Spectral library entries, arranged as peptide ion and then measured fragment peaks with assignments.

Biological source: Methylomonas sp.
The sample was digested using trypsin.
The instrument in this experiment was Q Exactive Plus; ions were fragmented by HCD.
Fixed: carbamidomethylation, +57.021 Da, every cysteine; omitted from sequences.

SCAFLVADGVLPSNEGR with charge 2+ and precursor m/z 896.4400
101.071 5
103.167 4
105.065 7
110.070 10
120.081 12 imm. F
123.841 5
129.102 5
133.043 4 imm. C(cam)
136.076 7
143.118 4
157.061 7
175.119 11 y1
183.076 4
185.165 5
200.139 4
201.086 4
213.033 4
214.155 11
219.113 10 internal AF
228.098 40
232.075 6 internal CA
232.141 16 y2
242.150 6
248.070 23 b2
261.160 8 internal FL
301.095 6 b3-H2O
313.188 4
319.107 66 b3
332.197 13 internal AFL
341.181 5
373.151 4
379.144 13 internal CAF
387.167 6
401.217 4
428.176 4 internal PSNE
431.267 5 internal AFLV
432.190 5
438.181 15 a4
448.164 15 b4-H2O
466.175 27 b4
492.232 5
520.223 8
534.238 7
551.264 10 a5
561.248 13 b5-H2O
579.260 17 b5
599.279 5
633.303 7
642.284 15 y6-NH3
650.330 4 a6
659.310 100 y6
678.329 5 b6
755.371 5 y7-NH3
772.395 44 y7
871.465 10 y8
921.412 4 b9
928.485 89 y9
984.539 6
1043.511 39 y10
1096.540 4 y11-H2O
1114.549 98 y11
1213.618 56 y12
1326.702 24 y13
1473.778 6 y14
Est. probability: 99%